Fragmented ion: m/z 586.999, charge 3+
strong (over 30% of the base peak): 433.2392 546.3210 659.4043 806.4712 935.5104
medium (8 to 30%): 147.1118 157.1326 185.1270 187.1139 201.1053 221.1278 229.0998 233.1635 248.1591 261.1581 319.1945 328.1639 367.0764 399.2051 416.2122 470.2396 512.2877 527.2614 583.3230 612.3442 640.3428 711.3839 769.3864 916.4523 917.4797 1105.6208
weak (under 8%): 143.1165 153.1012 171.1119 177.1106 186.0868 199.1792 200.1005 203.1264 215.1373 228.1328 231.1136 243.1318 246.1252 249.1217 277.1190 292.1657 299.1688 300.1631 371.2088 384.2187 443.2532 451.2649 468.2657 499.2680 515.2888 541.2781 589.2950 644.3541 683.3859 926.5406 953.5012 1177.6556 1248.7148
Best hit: LAPMVAAGLEFLLNATK
Confidence: near certain
Chemical formula: C81H135N19O22S
Share of listed intensity explained: 77%
Bond coverage: 13 of 16
Neutral mass: 1757.975 Da
Residues whose order the peaks leave open: L1-A2, P3-V5
Fragment matches:
mz,ion
147.1118,y1
248.1591,y2
319.1945,y3
433.2392,y4
546.3210,y5
659.4043,y6
806.4712,y7
935.5104,y8
468.2657,y8^2
1105.6208,y10
185.1270,b2
512.2877,b5
583.3230,b6
711.3839,b8
953.5012,b10
416.2122,y4-17
157.1326,a2
683.3859,a8
143.1165,int VA-28
171.1119,int VA
186.0868,int NA
200.1005,int AAG
201.1053,int PM-28
215.1373,int LE-28
228.1328,int LN
229.0998,int PM
231.1136,int MV
233.1635,int FL-28
243.1318,int LE
249.1217,int EF-28
261.1581,int FL
277.1190,int EF
299.1688,int LNA
328.1639,int PMV
399.2051,int APMV
470.2396,int PMVAA
527.2614,int PMVAAG

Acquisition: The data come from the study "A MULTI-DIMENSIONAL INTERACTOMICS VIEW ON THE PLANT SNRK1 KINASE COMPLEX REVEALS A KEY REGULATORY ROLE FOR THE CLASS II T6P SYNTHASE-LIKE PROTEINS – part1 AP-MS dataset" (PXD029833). Organism of origin: Arabidopsis thaliana. Enzymatic digestion was performed using trypsin.